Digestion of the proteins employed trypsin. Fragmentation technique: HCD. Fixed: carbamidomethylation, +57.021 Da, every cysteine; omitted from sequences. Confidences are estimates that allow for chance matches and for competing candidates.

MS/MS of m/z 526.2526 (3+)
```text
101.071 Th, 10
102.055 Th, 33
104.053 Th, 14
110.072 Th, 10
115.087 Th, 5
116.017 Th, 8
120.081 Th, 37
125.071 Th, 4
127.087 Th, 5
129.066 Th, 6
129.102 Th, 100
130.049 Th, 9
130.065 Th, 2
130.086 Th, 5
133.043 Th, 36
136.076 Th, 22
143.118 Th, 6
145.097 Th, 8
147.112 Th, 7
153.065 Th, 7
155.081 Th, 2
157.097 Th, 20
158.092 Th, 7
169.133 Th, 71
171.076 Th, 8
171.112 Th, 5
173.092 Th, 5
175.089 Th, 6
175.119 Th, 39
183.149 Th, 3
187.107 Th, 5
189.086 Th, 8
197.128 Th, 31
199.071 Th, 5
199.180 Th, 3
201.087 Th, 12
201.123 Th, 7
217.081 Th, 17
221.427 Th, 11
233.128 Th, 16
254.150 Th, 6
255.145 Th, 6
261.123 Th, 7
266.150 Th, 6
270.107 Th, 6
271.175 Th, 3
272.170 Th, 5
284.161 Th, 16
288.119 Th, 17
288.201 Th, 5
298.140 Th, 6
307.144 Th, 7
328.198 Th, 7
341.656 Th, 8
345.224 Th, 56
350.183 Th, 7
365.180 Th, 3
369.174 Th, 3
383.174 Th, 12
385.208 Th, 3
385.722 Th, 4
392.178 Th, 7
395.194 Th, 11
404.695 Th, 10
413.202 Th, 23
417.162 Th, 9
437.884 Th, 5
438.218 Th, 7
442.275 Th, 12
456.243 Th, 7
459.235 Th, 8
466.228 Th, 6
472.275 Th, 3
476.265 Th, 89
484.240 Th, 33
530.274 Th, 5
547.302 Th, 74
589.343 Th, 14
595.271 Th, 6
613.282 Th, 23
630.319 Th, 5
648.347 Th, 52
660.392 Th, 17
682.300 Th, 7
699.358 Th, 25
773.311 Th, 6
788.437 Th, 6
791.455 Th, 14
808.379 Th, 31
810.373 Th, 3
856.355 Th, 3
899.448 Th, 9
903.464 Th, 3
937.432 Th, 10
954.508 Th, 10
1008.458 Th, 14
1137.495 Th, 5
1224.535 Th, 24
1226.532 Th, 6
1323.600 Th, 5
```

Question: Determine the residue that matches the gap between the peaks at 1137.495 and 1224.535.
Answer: With a residue mass of 87.032, serine (S) matches the gap of 87.040.

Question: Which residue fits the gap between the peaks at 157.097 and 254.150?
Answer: Spacing 97.053 -> proline (P), residue mass 97.053.

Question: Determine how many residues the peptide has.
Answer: A total of 15 residues.

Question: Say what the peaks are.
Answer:
175.119	y1
288.201	y2
345.224	y3
476.265	y4
547.302	y5
648.347	y6
808.379	y7
404.695	y7 2+
1008.458	y9
1137.495	y10
1224.535	y11
1323.600	y12
157.097	b2
254.150	b3
158.092	y1-NH3
271.175	y2-NH3
328.198	y3-NH3
459.235	y4-NH3
530.274	y5-NH3
129.102	a2
143.118	internal GL-CO
145.097	internal TA-CO
155.081	internal TA-H2O
169.133	internal VP-CO
171.112	internal GL
173.092	internal TA
187.107	internal VS
189.086	internal SE-CO
197.128	internal VP
199.071	internal SE-H2O
201.087	internal EA
217.081	internal SE
266.150	internal PVS-H2O
270.107	internal SEA-H2O
284.161	internal PVS
288.119	internal SEA
413.202	internal PVSE
417.162	internal SEAE
484.240	internal PVSEA
613.282	internal PVSEAE
102.055	imm(E)
104.053	imm(M)
133.043	imm(C(cam))

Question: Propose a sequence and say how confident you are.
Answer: GVPVSEAECTAMGLR
Conf.: 0.99

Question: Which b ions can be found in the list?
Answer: b2 and b3.

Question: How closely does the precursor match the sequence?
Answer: That is an error of -1.6 ppm, since the calculated m/z is 526.2534.

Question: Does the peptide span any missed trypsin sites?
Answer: No, none.